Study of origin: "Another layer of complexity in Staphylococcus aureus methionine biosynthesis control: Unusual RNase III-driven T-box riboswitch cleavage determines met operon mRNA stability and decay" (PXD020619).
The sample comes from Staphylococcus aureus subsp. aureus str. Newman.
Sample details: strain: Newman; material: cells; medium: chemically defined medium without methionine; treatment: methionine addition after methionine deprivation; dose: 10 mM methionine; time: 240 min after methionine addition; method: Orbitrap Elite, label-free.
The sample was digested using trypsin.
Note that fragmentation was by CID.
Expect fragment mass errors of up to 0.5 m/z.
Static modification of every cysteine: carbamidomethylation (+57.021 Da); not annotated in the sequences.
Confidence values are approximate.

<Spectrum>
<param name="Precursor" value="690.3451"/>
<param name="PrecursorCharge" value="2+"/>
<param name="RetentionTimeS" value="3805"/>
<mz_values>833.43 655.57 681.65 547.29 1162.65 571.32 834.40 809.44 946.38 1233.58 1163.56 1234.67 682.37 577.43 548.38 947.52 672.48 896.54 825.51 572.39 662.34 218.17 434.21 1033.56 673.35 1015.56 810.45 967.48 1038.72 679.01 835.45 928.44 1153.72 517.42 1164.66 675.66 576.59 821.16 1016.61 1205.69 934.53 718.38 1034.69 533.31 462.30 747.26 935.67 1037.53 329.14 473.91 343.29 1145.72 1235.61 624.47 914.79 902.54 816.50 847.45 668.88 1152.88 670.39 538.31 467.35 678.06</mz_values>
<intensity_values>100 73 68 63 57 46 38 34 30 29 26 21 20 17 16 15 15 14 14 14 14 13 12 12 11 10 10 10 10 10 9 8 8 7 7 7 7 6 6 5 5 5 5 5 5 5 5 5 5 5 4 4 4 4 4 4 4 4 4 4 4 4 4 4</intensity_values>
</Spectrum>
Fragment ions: b7 = 833.43, p-H2O^2 = 681.65, y5 = 547.29, b10 = 1162.65, b5 = 571.32, b7 13C = 834.40, y7 = 809.44, b8 = 946.38, b11 = 1233.58, b10 13C = 1163.56, b11 13C = 1234.67, y5 13C = 548.38, b8 13C = 947.52, b5 13C = 572.39, y6 = 662.34, y2 = 218.17, y4 = 434.21, b9 = 1033.56, b9-H2O = 1015.56, y7 13C = 810.45, b8-H2O = 928.44, b6 = 718.38, b9 13C = 1034.69, y9 = 1037.53, y3-H2O = 329.14, b3 = 343.29, b7-NH3 = 816.50
ID: RGEIDFDISEAK, probability 0.99
Mods: none
Elemental formula: C59H94N16O22
Mass error: +2.0 ppm
Share of listed intensity explained: 67%
Cleavages seen: 8 of 11
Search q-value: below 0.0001
Measured neutral mass: 1378.676 Da